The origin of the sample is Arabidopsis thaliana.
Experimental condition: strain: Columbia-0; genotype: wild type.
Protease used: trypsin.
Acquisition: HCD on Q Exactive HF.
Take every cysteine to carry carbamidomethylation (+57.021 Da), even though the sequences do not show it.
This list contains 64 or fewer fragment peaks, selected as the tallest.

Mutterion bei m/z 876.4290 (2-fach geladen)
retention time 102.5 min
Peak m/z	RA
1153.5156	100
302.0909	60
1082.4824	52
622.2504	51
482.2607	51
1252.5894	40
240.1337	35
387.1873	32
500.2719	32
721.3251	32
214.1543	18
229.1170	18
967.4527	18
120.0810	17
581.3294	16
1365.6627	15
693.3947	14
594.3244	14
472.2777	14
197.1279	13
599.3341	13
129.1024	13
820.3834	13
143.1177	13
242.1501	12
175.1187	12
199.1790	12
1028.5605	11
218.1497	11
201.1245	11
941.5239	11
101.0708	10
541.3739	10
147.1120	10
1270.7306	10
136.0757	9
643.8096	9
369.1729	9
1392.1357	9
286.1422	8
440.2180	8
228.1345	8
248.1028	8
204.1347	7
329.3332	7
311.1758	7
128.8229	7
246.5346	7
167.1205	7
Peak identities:
ion	m/z
y1	147.1120
y2	204.1347
y5	622.2504
y6	721.3251
y7	820.3834
y8	967.4527
y9	1082.4824
y10	1153.5156
y11	1252.5894
y12	1365.6627
b4	387.1873
b5	500.2719
b6	599.3341
y1-18	129.1024
b3-18	240.1337
b4-18	369.1729
b5-18	482.2607
b6-18	581.3294
a5	472.2777
TV internal	201.1245
VE internal	229.1170
VAD internal	286.1422
immonium F	120.0810
Ranking:
* GTVELVADFVVCEEGK, 99%
Mods: only the fixed ones | Molecular formula: C76H122N18O27S | Theoretical neutral mass: 1750.8448 Da | Precursor mass error: -0.7 ppm | Share of listed intensity explained: 66% | Bond coverage: 10 of 15 | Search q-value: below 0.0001